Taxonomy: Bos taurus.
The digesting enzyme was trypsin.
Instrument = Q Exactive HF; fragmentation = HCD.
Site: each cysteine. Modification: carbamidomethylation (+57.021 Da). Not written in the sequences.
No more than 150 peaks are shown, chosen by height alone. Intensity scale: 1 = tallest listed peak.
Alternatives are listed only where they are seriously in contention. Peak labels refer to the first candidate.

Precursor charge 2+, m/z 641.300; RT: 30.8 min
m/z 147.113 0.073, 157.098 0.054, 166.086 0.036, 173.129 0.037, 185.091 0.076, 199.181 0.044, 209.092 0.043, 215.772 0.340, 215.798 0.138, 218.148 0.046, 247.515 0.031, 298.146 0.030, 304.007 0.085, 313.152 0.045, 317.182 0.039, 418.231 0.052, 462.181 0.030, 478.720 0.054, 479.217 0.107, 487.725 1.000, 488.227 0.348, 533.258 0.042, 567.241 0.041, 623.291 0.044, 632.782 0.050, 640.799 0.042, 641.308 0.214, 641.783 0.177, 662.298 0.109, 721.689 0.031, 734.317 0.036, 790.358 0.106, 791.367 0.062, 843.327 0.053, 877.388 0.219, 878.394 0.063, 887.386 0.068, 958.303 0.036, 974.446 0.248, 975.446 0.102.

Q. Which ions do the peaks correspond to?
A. 147.113 (y1); 218.148 (y2); 418.231 (y4); 533.258 (y5); 662.298 (y6); 790.358 (y7); 877.388 (y8); 974.446 (y9); 487.725 (y9 2+); 209.092 (b2); 478.720 (y9-H2O 2+); 479.217 (y9-NH3 2+); 632.782 (parent-NH3 2+); 157.098 (int(PS-CO)); 185.091 (int(PS)); 313.152 (int(PSQ)); 488.227 (y9 2+ isotope); 791.367 (y7 isotope); 878.394 (y8 isotope); 975.446 (y9 isotope)

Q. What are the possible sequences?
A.
1. [Gln->pyro-Glu]-QPVPSQEDEAAK | 99%

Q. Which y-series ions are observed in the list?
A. y1, y2, y4, y5, y6, y7, y8 and y9.